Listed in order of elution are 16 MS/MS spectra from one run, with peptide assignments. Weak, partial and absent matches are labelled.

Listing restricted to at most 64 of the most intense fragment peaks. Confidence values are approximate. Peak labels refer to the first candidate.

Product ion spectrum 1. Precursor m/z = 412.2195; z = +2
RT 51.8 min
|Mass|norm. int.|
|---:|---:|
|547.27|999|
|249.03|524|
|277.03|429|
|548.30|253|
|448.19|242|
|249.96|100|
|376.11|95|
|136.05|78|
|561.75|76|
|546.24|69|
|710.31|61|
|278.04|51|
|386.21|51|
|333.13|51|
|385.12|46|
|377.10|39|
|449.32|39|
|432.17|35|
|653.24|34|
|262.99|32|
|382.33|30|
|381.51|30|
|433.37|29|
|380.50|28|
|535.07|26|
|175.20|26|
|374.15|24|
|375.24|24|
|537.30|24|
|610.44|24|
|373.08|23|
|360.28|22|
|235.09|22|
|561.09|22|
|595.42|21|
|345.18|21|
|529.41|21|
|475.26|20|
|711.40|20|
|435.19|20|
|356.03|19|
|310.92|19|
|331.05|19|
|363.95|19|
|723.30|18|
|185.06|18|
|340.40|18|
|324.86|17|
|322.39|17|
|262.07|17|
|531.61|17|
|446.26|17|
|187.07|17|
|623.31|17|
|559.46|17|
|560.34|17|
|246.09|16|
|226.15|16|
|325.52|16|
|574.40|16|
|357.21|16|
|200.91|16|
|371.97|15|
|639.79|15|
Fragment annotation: {"175.20": "y1", "333.13": "y3", "448.19": "y4", "547.27": "y5", "710.31": "y6", "277.03": "b2", "376.11": "b3", "249.03": "a2", "136.05": "imm(Y)", "449.32": "y4 isotope", "548.30": "y5 isotope", "711.40": "y6 isotope"}
Peptide: LYVDSAR, 0.95
Calculated monoisotopic mass: 822.4236 Da

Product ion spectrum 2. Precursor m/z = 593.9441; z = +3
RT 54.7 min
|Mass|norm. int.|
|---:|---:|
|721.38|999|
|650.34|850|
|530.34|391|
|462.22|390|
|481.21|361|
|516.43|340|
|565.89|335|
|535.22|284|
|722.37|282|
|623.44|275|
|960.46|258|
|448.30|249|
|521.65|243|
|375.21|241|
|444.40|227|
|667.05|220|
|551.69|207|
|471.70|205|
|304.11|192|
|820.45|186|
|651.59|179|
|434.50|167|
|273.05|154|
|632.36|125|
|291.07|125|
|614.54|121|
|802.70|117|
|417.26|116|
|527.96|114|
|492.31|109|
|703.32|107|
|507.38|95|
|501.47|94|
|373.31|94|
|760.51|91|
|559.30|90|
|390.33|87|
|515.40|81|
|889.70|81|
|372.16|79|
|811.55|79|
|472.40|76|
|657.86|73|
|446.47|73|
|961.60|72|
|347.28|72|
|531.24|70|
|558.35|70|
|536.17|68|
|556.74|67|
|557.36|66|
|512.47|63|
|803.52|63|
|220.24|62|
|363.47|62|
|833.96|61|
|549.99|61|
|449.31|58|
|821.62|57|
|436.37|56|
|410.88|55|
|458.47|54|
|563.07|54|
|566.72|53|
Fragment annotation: {"448.30": "y4", "535.22": "y5", "650.34": "y6", "721.38": "y7", "820.45": "y8", "410.88": "y8++", "446.47": "y9++", "833.96": "y17++", "960.46": "b10", "481.21": "b10++", "530.34": "b11++", "565.89": "b12++", "623.44": "b13++", "667.05": "b14++", "632.36": "y6-H2O", "703.32": "y7-H2O", "436.37": "b9-H2O++", "657.86": "b14-H2O++", "614.54": "b13-H2O++ or b6", "449.31": "y4 isotope", "536.17": "y5 isotope", "722.37": "y7 isotope", "821.62": "y8 isotope", "961.60": "b10 isotope"}
Peptide: IGEKGEGMSAVADSGESR, 0.99
Calculated monoisotopic mass: 1778.8105 Da

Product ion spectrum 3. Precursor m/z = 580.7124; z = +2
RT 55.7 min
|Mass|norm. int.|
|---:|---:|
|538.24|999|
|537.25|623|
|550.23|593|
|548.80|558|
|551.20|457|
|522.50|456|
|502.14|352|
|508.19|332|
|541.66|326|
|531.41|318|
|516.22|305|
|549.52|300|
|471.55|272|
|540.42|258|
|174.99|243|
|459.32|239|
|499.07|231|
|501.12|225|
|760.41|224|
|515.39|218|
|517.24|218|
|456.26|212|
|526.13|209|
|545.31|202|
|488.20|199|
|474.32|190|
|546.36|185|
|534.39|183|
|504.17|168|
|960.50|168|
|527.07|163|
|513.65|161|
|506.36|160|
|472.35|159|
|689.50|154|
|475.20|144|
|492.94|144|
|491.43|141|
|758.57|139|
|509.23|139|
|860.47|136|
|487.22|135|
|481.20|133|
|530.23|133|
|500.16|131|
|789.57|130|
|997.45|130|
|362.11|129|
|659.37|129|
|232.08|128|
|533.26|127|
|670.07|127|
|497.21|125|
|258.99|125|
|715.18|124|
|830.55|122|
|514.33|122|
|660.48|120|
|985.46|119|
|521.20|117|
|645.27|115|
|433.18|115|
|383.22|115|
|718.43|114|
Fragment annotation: no ion series assigned
Peptide: no peptide assigned

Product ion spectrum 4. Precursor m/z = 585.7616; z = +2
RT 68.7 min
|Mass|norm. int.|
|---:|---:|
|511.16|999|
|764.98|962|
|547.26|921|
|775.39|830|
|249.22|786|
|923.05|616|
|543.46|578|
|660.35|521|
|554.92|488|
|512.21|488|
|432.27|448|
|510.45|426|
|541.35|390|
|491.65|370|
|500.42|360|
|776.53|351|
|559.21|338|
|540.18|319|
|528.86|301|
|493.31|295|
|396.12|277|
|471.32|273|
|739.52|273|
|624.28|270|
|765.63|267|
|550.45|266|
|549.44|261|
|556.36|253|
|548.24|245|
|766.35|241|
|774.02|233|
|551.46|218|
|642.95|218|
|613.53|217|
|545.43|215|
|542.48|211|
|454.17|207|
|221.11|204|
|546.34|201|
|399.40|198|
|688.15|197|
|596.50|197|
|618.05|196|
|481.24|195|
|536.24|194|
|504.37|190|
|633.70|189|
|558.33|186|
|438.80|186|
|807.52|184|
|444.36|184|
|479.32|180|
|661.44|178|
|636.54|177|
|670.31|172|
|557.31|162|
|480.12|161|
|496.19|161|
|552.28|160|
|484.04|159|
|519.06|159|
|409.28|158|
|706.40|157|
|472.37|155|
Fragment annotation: {"432.27": "y3", "547.26": "y4", "660.35": "y5", "775.39": "y6", "249.22": "b2", "396.12": "b3", "511.16": "b4", "624.28": "b5", "221.11": "a2", "548.24": "y4 isotope", "661.44": "y5 isotope", "776.53": "y6 isotope"}
Peptide: [-17.0265]-QHFDLDQER, 0.55; another sequence or form, 0.45

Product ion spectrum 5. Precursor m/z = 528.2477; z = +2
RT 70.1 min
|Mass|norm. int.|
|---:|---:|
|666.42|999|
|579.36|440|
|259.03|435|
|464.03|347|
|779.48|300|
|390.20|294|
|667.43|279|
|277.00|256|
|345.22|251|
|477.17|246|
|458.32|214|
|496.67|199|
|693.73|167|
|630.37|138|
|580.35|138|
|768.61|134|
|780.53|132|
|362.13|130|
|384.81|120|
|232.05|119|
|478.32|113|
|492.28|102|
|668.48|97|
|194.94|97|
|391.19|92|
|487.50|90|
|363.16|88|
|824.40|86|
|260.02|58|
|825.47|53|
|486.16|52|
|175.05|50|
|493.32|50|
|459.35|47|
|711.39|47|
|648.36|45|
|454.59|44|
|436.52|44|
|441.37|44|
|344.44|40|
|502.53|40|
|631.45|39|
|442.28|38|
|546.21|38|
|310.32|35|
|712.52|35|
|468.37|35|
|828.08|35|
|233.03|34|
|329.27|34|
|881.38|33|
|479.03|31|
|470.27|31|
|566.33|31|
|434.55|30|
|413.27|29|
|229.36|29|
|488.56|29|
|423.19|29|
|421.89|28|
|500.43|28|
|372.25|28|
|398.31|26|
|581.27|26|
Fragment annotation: {"175.05": "y1", "232.05": "y2", "345.22": "y3", "492.28": "y4", "579.36": "y5", "666.42": "y6", "779.48": "y7", "464.03": "y8++", "277.00": "b2", "390.20": "b3", "477.17": "b4", "711.39": "b6", "824.40": "b7", "881.38": "b8", "648.36": "y6-H2O", "259.03": "b2-H2O", "372.25": "b3-H2O", "546.21": "b5-H2O", "362.13": "a3", "391.19": "b3 isotope", "580.35": "y5 isotope", "667.43": "y6 isotope", "780.53": "y7 isotope", "825.47": "b7 isotope"}
Peptide: [+42.0106]-SM[+15.9949]ISSM[+15.9949]LGR, 0.99
Calculated monoisotopic mass: 1054.4787 Da

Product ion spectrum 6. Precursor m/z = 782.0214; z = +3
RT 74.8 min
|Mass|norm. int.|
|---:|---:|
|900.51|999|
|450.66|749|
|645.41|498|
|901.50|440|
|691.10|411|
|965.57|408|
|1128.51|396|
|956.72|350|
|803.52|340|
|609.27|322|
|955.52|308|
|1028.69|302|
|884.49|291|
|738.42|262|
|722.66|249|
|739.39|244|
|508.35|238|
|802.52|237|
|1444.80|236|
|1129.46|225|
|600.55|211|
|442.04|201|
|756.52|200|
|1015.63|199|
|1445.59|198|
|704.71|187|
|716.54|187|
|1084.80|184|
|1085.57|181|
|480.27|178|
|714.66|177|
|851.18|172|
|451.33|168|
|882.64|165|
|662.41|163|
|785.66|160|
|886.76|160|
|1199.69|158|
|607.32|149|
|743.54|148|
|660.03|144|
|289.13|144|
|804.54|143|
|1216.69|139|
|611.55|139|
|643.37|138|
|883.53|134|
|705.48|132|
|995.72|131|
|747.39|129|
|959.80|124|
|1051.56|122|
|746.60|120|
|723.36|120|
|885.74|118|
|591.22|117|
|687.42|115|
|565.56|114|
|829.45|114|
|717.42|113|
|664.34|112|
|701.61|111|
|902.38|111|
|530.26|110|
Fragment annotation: {"289.13": "y2", "645.41": "y5", "716.54": "y6", "803.52": "y7", "900.51": "y8", "1015.63": "y9", "508.35": "y9++", "565.56": "y10++", "1216.69": "y11", "609.27": "y11++", "829.45": "y14++", "687.42": "b6", "802.52": "b7", "965.57": "b8", "1128.51": "b9", "1444.80": "b12", "1028.69": "b18++", "717.42": "y6 isotope", "804.54": "y7 isotope", "901.50": "y8 isotope", "1129.46": "b9 isotope"}
Peptide: VLSQQMDYYSNDPSADQINR, 0.99
Calculated monoisotopic mass: 2343.0437 Da

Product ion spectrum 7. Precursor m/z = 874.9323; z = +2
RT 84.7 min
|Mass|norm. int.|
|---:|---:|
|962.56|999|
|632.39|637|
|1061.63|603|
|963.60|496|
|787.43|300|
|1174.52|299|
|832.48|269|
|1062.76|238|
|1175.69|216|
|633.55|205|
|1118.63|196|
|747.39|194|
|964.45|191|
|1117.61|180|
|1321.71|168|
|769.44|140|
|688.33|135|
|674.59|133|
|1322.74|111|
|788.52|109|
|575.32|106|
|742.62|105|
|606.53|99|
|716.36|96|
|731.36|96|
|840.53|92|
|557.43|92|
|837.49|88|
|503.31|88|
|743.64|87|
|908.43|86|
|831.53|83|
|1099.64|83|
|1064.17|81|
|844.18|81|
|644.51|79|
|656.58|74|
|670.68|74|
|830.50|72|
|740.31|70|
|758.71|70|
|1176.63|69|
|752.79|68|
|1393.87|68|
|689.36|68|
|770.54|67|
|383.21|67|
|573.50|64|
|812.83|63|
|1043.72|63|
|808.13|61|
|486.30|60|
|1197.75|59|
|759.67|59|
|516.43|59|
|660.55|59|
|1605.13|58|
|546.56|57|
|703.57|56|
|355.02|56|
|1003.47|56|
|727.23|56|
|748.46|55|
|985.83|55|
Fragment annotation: {"632.39": "y5", "747.39": "y6", "962.56": "y8", "1061.63": "y9", "1174.52": "y10", "1321.71": "y11", "575.32": "b6", "688.33": "b7", "787.43": "b8", "1117.61": "b11", "557.43": "b6-H2O", "769.44": "b8-H2O", "1099.64": "b11-H2O", "1197.75": "b12-NH3", "660.55": "a7", "633.55": "y5 isotope", "689.36": "b7 isotope", "748.46": "y6 isotope", "770.54": "b8-H2O isotope", "788.52": "b8 isotope", "963.60": "y8 isotope", "1062.76": "y9 isotope", "1175.69": "y10 isotope", "1322.74": "y11 isotope"}
Peptide: LGADAFLVSQDPEQMK, 0.90
Calculated monoisotopic mass: 1747.8451 Da

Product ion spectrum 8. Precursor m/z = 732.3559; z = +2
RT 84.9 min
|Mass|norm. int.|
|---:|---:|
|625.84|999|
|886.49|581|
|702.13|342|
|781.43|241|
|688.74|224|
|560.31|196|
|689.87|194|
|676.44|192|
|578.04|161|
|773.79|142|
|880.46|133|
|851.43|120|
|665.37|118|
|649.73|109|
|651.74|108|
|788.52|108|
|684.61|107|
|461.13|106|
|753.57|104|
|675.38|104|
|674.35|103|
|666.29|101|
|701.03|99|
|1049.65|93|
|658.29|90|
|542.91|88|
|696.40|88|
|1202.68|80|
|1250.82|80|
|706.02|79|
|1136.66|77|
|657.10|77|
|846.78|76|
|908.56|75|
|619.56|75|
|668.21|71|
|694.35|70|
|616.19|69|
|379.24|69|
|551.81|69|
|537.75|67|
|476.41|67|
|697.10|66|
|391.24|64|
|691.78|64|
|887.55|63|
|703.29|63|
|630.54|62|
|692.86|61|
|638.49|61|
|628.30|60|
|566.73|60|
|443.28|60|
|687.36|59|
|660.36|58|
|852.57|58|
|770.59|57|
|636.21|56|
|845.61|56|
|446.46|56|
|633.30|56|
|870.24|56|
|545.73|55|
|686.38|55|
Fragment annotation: {"676.44": "y9", "886.49": "y11", "1049.65": "y12", "1136.66": "y13", "675.38": "b6", "788.52": "b7", "845.61": "b8", "1202.68": "b13", "560.31": "b5-H2O", "770.59": "b7-H2O", "658.29": "y9-H2O or b6-NH3", "887.55": "y11 isotope"}
Peptide: EVVSYPLGGSGGVGAD, 0.85; another sequence or form, 0.15
Calculated monoisotopic mass: 1462.6940 Da

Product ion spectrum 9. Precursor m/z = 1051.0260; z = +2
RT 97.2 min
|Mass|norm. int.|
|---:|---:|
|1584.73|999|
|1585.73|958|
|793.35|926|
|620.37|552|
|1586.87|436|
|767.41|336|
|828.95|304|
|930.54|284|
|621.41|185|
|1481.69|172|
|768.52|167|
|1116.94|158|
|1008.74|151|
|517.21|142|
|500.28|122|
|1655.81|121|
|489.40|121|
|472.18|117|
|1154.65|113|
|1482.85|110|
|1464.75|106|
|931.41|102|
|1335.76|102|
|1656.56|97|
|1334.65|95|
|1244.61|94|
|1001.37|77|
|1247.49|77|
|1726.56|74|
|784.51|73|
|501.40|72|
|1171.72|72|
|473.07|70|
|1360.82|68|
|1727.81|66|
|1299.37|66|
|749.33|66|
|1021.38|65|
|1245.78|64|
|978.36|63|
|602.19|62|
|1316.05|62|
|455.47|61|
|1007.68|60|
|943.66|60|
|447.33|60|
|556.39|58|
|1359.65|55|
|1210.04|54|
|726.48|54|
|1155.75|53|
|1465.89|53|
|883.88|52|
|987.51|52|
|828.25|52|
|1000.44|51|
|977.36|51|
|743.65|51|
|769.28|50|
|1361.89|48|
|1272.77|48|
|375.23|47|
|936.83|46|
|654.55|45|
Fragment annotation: {"620.37": "y5", "767.41": "y6", "930.54": "y7", "1244.61": "y10", "1359.65": "y11", "1584.73": "y14", "793.35": "y14++", "1655.81": "y15", "375.23": "b3", "517.21": "b5", "1171.72": "b12", "1334.65": "b13", "1481.69": "b14", "749.33": "y6-H2O", "500.28": "b5-NH3", "1154.65": "b12-NH3", "1464.75": "b14-NH3", "489.40": "a5", "621.41": "y5 isotope", "768.52": "y6 isotope", "931.41": "y7 isotope", "1155.75": "b12-NH3 isotope", "1245.78": "y10 isotope", "1465.89": "b14-NH3 isotope", "1482.85": "b14 isotope", "1585.73": "y14 isotope"}
Peptide: FNIAAPGADQSVYFPFTQK, 0.99
Calculated monoisotopic mass: 2100.0316 Da

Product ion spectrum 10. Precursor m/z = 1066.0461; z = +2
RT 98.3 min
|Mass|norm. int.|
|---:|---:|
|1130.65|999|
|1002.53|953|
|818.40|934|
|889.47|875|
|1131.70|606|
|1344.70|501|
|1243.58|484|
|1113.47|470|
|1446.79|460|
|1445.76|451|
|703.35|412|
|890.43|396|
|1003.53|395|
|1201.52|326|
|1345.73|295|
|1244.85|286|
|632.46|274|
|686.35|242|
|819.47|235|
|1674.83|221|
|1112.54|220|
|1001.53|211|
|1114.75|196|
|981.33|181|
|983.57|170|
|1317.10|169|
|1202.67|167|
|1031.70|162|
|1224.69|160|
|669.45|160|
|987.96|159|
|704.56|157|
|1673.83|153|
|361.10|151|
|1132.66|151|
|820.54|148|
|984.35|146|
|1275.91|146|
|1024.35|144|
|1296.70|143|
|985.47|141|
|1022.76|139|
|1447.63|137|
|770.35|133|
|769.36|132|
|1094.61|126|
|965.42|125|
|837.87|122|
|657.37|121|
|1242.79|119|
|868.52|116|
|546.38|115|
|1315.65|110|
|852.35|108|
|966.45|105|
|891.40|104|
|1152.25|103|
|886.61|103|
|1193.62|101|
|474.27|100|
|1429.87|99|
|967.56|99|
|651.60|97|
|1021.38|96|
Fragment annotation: no ion series assigned
Peptide: unknown

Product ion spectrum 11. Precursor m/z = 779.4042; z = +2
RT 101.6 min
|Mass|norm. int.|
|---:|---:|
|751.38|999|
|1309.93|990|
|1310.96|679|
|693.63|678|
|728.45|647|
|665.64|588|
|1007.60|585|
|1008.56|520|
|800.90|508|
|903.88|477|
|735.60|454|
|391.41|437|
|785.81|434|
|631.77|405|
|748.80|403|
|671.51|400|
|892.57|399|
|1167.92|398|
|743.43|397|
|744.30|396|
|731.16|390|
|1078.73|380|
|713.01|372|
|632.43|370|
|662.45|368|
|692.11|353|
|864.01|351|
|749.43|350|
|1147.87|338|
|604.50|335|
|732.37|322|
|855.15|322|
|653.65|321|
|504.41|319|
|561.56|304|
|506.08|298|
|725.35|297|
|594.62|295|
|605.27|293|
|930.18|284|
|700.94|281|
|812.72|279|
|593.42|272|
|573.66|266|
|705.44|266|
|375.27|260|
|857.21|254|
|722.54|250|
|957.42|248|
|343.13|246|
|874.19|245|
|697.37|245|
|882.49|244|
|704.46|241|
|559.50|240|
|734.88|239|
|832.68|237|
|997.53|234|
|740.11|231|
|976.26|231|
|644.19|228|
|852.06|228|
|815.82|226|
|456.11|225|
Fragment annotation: {"391.41": "y3", "504.41": "y4", "561.56": "y5", "632.43": "y6", "892.57": "y8", "1007.60": "y9", "1078.73": "y10", "1309.93": "y13", "997.53": "b10", "375.27": "b4-H2O", "1310.96": "y13 isotope"}
Peptide: TFGSSADIFAGIFPK, 0.70; another sequence or form, 0.30

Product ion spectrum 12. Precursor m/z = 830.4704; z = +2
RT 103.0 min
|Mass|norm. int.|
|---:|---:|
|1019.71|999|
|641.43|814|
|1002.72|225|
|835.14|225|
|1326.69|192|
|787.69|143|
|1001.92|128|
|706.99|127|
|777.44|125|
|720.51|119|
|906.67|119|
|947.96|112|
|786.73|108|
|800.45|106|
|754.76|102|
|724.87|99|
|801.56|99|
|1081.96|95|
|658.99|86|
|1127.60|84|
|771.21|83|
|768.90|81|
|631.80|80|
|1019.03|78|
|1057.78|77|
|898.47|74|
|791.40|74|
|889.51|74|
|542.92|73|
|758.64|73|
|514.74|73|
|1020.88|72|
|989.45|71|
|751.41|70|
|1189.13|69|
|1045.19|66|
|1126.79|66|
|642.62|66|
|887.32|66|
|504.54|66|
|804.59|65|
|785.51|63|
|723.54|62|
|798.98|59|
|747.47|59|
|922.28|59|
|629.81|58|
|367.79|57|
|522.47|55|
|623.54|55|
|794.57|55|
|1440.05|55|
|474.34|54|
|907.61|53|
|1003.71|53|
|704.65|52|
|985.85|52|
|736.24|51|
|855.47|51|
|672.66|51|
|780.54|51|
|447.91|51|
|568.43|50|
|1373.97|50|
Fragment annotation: no ion series assigned
Peptide: none found

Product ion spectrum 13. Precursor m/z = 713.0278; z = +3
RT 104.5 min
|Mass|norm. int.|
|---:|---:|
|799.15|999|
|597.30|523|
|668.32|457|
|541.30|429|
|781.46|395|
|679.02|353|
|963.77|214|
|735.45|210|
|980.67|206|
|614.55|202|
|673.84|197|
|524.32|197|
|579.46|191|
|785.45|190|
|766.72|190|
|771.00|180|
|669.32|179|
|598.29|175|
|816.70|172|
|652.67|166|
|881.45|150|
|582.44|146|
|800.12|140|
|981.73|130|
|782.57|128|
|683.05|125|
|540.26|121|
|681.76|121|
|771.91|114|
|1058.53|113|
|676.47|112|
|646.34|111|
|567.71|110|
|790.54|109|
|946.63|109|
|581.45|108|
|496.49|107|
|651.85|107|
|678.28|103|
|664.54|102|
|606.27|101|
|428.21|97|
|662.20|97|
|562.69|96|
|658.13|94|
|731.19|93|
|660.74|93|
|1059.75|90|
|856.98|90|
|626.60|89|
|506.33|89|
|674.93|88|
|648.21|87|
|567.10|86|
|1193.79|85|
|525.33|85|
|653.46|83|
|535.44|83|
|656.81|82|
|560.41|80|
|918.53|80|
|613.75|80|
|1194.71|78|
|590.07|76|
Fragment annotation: {"540.26": "y4", "597.30": "y5", "668.32": "y6", "781.46": "y7", "1058.53": "y9", "579.46": "y10++", "799.15": "y15++", "541.30": "b5", "881.45": "b9", "679.02": "b13++", "735.45": "b14++", "771.00": "b15++", "856.98": "b17++", "524.32": "b5-NH3", "525.33": "b5-NH3 isotope", "598.29": "y5 isotope", "669.32": "y6 isotope", "782.57": "y7 isotope"}
Peptide: VIDNVPADGVVNYLAGDMFK, 0.90
Calculated monoisotopic mass: 2136.0561 Da

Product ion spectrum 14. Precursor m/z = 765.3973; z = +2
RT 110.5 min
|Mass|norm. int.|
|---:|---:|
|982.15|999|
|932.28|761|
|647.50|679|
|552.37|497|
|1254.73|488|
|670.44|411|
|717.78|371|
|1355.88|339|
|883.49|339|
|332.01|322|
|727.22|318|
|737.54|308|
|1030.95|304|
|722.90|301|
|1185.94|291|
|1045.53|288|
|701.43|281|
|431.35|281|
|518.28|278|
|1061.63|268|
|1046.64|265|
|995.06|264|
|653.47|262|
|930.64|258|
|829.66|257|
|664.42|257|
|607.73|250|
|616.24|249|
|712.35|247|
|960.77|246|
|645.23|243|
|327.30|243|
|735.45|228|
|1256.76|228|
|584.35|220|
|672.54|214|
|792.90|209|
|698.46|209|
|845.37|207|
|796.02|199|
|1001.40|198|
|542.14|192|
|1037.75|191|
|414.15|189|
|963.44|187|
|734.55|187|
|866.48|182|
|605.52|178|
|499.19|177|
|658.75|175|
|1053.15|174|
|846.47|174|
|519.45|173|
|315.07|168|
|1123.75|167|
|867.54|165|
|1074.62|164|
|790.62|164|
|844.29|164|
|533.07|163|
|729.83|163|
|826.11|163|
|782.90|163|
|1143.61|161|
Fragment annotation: {"518.28": "y4", "647.50": "y5", "845.37": "y7", "960.77": "y8", "327.30": "b4", "499.19": "b6", "883.49": "b10", "1254.73": "b13", "1355.88": "b14", "1256.76": "y12-H2O", "552.37": "b7-H2O", "1123.75": "b12-H2O"}
Peptide: [+42.0106]-AAAAATADVVEELTR, 0.60; another sequence or form, 0.40

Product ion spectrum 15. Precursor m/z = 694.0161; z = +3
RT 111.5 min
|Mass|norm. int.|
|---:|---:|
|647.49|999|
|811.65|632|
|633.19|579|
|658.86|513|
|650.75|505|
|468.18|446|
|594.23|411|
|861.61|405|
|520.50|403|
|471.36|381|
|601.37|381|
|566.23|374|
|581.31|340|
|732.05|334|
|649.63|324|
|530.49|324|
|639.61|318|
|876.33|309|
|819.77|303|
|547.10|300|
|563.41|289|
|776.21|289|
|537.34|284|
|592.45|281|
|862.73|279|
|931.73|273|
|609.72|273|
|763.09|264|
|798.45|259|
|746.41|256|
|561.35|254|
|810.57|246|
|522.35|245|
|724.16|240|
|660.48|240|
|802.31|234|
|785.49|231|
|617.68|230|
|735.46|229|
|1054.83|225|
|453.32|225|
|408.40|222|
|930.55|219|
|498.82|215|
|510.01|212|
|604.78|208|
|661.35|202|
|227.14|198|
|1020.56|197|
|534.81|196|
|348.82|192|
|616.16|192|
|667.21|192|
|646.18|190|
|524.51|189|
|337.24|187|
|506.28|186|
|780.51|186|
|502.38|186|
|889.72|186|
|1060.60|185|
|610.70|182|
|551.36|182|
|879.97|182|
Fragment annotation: {"530.49": "y5", "601.37": "y6", "408.40": "y8++", "930.55": "y9", "647.49": "b6", "746.41": "b7", "633.19": "b12++", "776.21": "b15++", "811.65": "b16++", "889.72": "b18++"}
Peptide: ALEGEFVDAFADTLAAVGQR, 0.60; another sequence or form, 0.40

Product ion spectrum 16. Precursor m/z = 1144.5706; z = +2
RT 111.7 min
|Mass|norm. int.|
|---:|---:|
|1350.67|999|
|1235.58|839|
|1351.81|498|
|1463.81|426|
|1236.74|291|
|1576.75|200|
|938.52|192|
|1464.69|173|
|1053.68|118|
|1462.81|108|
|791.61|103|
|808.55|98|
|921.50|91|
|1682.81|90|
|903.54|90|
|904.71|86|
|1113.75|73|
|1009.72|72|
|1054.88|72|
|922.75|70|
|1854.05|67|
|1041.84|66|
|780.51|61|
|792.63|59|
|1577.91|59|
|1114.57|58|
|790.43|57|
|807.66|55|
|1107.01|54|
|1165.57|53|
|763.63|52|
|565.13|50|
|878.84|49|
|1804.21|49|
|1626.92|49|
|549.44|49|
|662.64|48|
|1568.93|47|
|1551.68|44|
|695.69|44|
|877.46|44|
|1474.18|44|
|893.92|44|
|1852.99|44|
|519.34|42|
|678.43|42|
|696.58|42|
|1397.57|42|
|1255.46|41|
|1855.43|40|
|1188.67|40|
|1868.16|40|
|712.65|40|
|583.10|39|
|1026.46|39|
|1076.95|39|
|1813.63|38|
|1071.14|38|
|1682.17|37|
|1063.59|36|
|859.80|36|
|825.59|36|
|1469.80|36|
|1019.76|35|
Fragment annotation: {"791.61": "y6", "1009.72": "y8", "1235.58": "y10", "1350.67": "y11", "1463.81": "y12", "1576.75": "y13", "825.59": "b8", "938.52": "b9", "1053.68": "b10", "1868.16": "b17", "807.66": "b8-H2O", "808.55": "b8-NH3", "921.50": "b9-NH3", "1469.80": "a14", "792.63": "y6 isotope", "1054.88": "b10 isotope", "1236.74": "y10 isotope", "1351.81": "y11 isotope", "1464.69": "y12 isotope", "1577.91": "y13 isotope"}
Peptide: NGELANLLIDPEFAQEIMDR, 0.90
Calculated monoisotopic mass: 2287.1154 Da

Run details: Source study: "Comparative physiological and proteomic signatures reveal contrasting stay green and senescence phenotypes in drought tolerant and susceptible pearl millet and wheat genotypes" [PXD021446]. Species listed for the study: Triticum aestivum and [Pennisetum] glaucum subsp. monodii. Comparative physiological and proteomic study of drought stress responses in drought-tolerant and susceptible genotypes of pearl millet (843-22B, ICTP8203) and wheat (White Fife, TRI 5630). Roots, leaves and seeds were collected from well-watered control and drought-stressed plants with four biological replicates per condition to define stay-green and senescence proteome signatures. The sample: extract: total protein, SDS-PAGE pre-fractionated, in-gel tryptic digest. Peptides were generated by digestion with trypsin. The peptide ions were fragmented by CID; the mass spectrometer was LTQ Orbitrap Elite. MS2 resolution: low (0.5 m/z tolerance).